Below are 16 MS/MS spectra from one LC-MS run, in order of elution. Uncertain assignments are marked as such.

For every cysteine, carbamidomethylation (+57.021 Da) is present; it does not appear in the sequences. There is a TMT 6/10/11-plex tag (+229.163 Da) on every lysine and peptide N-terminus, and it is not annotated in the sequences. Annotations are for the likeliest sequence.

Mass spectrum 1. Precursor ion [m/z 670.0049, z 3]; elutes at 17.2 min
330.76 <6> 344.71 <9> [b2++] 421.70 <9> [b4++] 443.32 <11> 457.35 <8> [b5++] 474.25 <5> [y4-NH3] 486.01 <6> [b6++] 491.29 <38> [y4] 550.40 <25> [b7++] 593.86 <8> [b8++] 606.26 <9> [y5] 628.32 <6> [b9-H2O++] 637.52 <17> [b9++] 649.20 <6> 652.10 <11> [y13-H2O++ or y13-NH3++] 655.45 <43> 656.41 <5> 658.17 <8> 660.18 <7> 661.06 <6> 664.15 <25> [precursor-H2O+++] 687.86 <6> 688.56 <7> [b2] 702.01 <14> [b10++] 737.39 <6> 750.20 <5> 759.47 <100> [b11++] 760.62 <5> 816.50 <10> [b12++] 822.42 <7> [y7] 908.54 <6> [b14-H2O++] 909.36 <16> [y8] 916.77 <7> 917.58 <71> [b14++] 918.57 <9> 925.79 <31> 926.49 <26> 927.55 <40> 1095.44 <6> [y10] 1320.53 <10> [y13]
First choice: KTPGAGESSEDNSDR (0.99)
Formula: C75[13C]8H136N22[15N]2O33
Calculated monoisotopic mass: 2006.9911 Da
Protein's organism: Homo sapiens

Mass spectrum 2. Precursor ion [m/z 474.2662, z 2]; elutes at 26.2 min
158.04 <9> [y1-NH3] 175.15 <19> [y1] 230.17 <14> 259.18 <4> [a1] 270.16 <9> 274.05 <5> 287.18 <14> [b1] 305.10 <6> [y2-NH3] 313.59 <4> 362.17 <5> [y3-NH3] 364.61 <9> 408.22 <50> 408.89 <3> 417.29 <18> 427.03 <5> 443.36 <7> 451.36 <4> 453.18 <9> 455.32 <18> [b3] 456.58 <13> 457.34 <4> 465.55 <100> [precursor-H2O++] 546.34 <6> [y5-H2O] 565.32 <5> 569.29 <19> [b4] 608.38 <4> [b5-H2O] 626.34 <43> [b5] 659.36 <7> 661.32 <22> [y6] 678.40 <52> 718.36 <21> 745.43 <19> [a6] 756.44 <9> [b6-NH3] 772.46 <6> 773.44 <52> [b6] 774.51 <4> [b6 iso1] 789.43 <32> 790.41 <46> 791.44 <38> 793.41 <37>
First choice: GPANGFR (0.99)
Formula: C39[13C]4H67N12[15N]O11
Calculated monoisotopic mass: 946.5188 Da
Protein's organism: Homo sapiens

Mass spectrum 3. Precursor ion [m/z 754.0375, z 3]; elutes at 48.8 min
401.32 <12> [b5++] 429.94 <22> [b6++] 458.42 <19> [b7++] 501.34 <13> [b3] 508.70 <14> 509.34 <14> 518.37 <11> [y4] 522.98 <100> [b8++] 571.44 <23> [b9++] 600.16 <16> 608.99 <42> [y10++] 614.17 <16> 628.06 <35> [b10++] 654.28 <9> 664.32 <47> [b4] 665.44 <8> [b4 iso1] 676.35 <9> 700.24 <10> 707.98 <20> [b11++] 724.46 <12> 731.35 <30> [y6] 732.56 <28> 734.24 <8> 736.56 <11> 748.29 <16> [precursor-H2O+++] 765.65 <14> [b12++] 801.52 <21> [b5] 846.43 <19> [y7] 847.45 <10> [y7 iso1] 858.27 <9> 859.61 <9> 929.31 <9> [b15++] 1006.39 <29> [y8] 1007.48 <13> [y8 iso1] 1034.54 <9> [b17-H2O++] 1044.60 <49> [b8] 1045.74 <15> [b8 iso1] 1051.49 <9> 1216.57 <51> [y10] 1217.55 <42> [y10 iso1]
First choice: TGIYHGGEPLCDNVNTQR (0.99)
Formula: C92[13C]4H151N28[15N]O32S
Calculated monoisotopic mass: 2259.0905 Da
Protein's organism: Homo sapiens

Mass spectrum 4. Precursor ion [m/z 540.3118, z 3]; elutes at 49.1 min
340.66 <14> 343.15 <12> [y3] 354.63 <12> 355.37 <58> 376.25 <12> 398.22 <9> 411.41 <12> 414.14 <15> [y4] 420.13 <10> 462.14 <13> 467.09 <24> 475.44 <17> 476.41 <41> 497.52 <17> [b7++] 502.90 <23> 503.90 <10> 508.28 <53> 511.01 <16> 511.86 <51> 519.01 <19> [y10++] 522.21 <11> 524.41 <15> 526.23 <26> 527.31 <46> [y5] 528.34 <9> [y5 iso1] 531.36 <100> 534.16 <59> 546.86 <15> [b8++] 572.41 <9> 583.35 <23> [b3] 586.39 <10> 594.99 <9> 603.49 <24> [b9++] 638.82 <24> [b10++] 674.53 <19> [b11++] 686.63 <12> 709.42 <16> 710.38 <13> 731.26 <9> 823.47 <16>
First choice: QPQPAQNVLAAPR (0.90)
Formula: C68[13C]4H120N21[15N]O20
Calculated monoisotopic mass: 1617.9154 Da
Protein's organism: Homo sapiens

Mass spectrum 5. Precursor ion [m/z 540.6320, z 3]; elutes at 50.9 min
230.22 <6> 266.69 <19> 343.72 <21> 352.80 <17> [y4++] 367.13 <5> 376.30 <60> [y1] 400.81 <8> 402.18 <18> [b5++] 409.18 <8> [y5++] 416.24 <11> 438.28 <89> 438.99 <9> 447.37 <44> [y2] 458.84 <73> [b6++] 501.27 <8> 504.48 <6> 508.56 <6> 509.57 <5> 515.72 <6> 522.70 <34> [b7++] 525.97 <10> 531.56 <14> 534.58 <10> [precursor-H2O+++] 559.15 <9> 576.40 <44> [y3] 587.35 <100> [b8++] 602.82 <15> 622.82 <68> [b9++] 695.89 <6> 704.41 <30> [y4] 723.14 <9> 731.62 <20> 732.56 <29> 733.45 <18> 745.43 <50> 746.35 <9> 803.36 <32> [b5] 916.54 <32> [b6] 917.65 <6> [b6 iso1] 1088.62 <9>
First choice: MENQALQEAK (0.99)
Formula: C63[13C]8H120N16[15N]2O22S
Calculated monoisotopic mass: 1618.8754 Da
Protein's organism: Homo sapiens

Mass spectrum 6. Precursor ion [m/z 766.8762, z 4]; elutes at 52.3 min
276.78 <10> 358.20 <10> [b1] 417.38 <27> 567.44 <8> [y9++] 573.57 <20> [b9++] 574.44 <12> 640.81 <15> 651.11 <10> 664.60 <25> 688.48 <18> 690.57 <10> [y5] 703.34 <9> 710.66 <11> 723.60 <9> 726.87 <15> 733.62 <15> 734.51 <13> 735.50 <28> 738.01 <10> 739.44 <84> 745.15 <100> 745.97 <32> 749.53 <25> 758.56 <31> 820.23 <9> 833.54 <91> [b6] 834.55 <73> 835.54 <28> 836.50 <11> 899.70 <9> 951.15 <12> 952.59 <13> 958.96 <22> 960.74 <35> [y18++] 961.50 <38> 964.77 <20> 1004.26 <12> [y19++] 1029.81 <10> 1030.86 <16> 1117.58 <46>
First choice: QPPPLAPQSPQGGVM(ox)GGSNSNQQQQMR (0.50) or QPPPLAPQSPQGGVMGGSNSNQQQQM(ox)R (0.10)

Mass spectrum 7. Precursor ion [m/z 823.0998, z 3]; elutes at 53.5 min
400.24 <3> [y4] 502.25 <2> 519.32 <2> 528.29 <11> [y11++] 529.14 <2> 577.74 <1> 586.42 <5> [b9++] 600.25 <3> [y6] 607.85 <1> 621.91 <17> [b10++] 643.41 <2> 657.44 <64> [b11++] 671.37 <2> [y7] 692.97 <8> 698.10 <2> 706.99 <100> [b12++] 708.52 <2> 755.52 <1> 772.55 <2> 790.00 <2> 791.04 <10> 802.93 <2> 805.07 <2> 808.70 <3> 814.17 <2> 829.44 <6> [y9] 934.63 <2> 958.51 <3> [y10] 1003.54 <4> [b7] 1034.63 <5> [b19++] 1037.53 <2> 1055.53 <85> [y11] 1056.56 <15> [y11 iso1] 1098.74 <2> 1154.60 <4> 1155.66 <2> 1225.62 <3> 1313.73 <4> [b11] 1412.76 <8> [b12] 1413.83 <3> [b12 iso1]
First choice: RFSQGPTPAAAVPEGTAAEGAPR (0.99)
Formula: C104[13C]4H172N31[15N]O34
Calculated monoisotopic mass: 2466.2818 Da
Protein's organism: Homo sapiens

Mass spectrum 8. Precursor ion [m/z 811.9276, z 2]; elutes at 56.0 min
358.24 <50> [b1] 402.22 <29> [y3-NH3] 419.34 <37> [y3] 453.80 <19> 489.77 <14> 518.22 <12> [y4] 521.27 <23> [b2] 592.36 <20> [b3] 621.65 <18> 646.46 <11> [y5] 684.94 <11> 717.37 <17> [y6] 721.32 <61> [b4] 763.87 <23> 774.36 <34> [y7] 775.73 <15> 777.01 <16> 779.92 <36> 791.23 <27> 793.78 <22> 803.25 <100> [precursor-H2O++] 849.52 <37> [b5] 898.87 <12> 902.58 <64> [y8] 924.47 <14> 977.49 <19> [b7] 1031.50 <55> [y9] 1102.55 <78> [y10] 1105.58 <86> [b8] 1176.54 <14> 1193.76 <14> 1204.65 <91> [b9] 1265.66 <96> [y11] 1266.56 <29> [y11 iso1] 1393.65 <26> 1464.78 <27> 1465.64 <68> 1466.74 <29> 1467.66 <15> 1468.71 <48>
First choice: QYAEQGAQVPFR (0.99)
Formula: C70[13C]4H112N19[15N]O21
Calculated monoisotopic mass: 1621.8415 Da
Protein's organism: Homo sapiens

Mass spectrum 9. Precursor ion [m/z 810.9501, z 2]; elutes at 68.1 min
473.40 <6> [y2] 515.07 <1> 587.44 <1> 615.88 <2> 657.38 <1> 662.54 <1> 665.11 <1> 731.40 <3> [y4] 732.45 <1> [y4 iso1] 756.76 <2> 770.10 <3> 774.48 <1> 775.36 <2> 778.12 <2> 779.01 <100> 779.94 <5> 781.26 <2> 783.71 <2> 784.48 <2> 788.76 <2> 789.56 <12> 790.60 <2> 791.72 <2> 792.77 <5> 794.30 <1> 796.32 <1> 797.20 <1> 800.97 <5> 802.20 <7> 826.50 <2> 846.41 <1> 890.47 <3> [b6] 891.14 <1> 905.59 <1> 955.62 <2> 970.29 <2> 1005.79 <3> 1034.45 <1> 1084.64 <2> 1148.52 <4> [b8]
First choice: TLAM(ox)LDEEPK (0.90)
Formula: C65[13C]8H123N13[15N]2O23S
Calculated monoisotopic mass: 1619.8846 Da
Protein's organism: Homo sapiens

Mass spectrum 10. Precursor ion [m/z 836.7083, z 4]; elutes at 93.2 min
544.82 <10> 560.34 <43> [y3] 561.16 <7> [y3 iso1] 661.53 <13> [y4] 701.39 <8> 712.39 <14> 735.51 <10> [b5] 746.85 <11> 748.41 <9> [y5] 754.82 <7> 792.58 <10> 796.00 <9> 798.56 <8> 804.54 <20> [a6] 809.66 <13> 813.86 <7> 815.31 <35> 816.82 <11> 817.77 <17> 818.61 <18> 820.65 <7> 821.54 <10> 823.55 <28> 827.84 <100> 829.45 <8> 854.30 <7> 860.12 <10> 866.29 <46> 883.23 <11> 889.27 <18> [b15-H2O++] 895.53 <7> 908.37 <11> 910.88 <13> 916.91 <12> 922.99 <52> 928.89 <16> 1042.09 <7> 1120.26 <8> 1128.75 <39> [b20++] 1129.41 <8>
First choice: AFSTVPLTPVPRPSDSVSSTPAATSTPSK (0.60)

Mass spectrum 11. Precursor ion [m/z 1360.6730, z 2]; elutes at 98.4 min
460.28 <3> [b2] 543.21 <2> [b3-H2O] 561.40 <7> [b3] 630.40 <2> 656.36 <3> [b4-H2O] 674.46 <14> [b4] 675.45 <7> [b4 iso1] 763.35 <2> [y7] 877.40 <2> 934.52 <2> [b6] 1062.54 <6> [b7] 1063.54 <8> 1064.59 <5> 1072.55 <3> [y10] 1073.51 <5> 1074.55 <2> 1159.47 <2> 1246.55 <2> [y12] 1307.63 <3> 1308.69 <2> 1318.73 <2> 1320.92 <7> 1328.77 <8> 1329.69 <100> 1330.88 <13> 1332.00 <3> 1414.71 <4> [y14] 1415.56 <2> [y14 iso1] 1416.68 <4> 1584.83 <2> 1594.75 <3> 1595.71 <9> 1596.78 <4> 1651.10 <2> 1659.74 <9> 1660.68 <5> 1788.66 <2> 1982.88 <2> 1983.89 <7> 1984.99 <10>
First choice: VMTIPYQPM(ox)PASSPVICAGGQDR (0.90)
Formula: C114[13C]4H191N30[15N]O36S3
Calculated monoisotopic mass: 2719.3335 Da
Protein's organism: Homo sapiens

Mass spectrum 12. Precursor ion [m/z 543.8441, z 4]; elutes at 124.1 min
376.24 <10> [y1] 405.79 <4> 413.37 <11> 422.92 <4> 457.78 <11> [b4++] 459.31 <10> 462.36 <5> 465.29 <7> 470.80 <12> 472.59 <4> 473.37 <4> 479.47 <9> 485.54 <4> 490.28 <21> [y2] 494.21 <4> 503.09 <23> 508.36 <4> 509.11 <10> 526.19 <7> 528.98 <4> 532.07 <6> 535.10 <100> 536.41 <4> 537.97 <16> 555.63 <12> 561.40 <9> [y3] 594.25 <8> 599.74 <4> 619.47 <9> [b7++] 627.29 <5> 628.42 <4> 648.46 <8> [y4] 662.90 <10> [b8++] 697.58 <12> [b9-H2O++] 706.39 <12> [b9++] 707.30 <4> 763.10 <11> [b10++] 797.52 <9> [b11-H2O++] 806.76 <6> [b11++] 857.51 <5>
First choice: VDLKPLLSSLSANK (0.99)
Formula: C90[13C]12H177N20[15N]3O27
Calculated monoisotopic mass: 2171.3498 Da
Protein's organism: Homo sapiens

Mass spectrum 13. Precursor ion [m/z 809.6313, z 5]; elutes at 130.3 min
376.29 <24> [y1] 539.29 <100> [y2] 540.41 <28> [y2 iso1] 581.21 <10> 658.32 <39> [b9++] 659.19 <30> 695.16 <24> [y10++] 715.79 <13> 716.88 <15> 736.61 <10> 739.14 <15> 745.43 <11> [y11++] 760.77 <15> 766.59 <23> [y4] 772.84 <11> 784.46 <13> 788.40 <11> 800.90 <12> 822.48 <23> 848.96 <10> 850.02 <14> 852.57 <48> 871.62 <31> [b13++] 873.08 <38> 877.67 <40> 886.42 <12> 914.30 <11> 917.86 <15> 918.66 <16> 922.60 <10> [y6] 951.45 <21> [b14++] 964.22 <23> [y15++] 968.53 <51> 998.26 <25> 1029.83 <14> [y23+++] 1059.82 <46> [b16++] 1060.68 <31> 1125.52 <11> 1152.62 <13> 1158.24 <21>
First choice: GAVTSEALKDPDVCTDPVQLTTYAMGVNIYK (0.90)
Formula: C170[13C]12H294N39[15N]3O56S2
Calculated monoisotopic mass: 4043.1204 Da
Protein's organism: Homo sapiens

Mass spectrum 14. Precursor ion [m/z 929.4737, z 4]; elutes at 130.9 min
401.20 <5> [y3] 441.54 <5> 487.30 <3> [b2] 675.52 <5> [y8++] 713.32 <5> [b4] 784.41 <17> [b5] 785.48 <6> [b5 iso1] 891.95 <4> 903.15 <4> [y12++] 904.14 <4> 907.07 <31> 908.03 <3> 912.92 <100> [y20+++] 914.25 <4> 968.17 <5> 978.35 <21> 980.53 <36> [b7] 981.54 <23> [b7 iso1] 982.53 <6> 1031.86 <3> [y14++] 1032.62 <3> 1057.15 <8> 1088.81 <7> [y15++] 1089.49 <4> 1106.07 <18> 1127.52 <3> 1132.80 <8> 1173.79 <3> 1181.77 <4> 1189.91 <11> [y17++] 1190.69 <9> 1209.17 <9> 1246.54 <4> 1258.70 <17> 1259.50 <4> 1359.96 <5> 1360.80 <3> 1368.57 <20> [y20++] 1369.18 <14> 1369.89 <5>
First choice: EQPEAPVPFLDSNQENDLLWEEKFPER (0.90)
Formula: C162[13C]8H254N38[15N]2O53
Calculated monoisotopic mass: 3713.8619 Da
Protein's organism: Homo sapiens

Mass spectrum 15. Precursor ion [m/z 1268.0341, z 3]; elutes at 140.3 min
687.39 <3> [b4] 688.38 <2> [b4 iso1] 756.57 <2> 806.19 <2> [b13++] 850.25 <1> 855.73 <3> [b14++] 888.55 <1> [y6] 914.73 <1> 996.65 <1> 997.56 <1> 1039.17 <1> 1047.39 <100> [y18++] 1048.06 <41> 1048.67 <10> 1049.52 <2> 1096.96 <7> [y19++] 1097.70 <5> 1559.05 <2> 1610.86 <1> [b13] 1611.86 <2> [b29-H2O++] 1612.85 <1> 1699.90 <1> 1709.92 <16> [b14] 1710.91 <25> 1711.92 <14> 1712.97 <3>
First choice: MNIVPIVNTNDAVVPPAEPNSDLQGVNVISVK (0.60)

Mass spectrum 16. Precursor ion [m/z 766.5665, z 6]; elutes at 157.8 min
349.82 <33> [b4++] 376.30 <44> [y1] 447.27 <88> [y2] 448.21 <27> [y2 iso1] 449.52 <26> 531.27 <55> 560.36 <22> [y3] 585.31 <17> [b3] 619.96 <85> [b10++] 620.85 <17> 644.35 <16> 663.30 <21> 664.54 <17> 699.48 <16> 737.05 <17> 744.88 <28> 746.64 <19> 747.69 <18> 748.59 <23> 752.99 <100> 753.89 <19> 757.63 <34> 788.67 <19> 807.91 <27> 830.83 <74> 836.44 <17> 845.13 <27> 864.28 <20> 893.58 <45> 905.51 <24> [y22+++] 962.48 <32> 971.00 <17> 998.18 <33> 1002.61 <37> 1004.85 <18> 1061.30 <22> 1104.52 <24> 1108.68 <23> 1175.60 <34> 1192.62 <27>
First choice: QNLLQAAGNVGQASGELLQQIGESDTDPHFQDALMQLAK (0.60)

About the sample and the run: The sample derives from Homo sapiens. Experimental condition: fraction: 17. Digested with trypsin. MS2 spectra: CID, acquired on Orbitrap Fusion Lumos. Low-resolution MS/MS; allow 0.5 m/z on fragment masses.